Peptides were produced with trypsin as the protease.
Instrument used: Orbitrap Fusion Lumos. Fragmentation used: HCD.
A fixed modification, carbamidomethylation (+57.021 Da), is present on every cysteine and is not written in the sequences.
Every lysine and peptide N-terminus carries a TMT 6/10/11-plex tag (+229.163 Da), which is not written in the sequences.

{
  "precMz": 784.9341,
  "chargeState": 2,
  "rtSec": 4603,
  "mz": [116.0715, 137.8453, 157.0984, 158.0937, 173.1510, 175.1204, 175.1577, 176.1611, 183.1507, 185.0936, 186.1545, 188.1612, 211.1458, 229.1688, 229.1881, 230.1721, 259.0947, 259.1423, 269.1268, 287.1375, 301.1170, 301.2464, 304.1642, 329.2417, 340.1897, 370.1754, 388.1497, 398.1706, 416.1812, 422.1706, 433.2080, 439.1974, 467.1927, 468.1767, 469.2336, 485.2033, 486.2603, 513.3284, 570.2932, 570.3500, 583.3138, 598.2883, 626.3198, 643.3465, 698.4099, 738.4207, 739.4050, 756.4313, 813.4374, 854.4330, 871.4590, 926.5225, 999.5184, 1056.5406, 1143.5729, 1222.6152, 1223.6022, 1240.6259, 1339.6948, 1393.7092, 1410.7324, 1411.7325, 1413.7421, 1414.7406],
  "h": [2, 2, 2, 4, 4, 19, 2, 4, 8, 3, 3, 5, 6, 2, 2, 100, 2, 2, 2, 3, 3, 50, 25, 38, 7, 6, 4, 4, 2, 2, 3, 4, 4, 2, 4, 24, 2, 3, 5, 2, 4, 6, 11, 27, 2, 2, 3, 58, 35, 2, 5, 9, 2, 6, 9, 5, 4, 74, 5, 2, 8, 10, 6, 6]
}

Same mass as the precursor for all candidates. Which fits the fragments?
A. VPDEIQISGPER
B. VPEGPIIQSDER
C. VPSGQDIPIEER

C, i.e. VPSGQDIPIEER. How many b and y ions match? 5 for A, 5 for B and 16 for C.

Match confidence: high, 99%
Annotation: 157.0984 [internal PS-CO], 158.0937 [y1-NH3], 175.1204 [y1], 183.1507 [internal IP-CO], 185.0936 [internal PS], 211.1458 [internal IP], 230.1721 [whole tag], 259.0947 [internal EE], 287.1375 [y2-NH3], 301.1170 [internal GQD], 301.2464 [a1], 304.1642 [y2], 329.2417 [b1], 340.1897 [internal PIE], 370.1754 [internal PSGQ], 388.1497 [internal SGQD], 416.1812 [y3-NH3], 433.2080 [y3], 469.2336 [internal PIEE], 485.2033 [internal PSGQD], 513.3284 [b3], 570.3500 [b4], 598.2883 [internal PSGQDI], 626.3198 [y5-NH3], 643.3465 [y5], 698.4099 [b5], 738.4207 [y6-H2O], 739.4050 [y6-NH3], 756.4313 [y6], 813.4374 [b6], 854.4330 [y7-NH3], 871.4590 [y7], 926.5225 [b7], 999.5184 [y8], 1056.5406 [y9], 1143.5729 [y10], 1222.6152 [y11-H2O], 1223.6022 [y11-NH3], 1240.6259 [y11]